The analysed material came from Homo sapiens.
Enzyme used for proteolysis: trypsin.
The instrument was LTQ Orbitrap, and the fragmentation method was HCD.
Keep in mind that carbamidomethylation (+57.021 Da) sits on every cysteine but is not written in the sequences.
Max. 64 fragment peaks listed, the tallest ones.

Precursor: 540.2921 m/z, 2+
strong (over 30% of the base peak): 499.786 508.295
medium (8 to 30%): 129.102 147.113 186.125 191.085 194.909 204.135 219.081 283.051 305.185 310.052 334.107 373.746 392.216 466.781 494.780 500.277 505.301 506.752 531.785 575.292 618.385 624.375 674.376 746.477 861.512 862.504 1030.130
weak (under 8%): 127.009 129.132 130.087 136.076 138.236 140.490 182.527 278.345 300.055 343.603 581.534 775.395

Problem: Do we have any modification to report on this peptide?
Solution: Yes. Reportable: oxidation on M1.

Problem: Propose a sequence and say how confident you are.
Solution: M[Oxidation]ADKILSTGK [99%]

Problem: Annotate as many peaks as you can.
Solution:
| m/z | ion |
|---|---|
| 508.295 | prec-CH4SO++ |
| 505.301 | y_5 |
| 129.102 | y_1-H2O |
| 618.385 | y_6 |
| 392.216 | y_4 |
| 204.135 | y_2 |
| 219.081 | b_2 |
| 305.185 | y_3 |
| 746.477 | y_7 |
| 147.113 | y_1 |
| 861.512 | y_8 |
| 191.085 | a_2 |
| 575.292 | b_5 |
| 531.785 | prec-NH3++ |
| 466.781 | y_9++ |
| 186.125 | y_2-H2O |
| 334.107 | b_3 |
| 624.375 | b_6-CH4SO |
| 373.746 | y_7++ |
| 130.087 | y_1-NH3 |
| 775.395 | b_7 |

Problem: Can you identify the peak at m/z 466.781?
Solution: m/z 466.781 is due to y_9++, that is, the last 9 residues (ADKILSTGK), charge 2+.